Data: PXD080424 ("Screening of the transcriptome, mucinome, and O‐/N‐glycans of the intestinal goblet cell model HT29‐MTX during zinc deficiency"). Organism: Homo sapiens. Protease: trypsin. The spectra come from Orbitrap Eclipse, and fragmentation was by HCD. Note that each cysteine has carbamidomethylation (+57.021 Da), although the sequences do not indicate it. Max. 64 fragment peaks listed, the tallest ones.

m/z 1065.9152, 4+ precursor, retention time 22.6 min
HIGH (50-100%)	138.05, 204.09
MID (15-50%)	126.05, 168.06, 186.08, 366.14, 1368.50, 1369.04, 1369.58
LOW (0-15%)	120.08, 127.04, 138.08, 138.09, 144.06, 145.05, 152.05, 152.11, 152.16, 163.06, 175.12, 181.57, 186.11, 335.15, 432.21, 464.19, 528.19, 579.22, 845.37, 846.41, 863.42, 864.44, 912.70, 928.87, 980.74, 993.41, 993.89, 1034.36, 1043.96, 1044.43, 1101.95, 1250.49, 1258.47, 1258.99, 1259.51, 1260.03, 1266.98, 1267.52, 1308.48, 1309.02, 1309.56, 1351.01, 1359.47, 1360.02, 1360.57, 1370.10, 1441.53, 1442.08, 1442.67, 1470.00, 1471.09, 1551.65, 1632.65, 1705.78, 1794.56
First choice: no confident match
Measured neutral mass: 4259.632 Da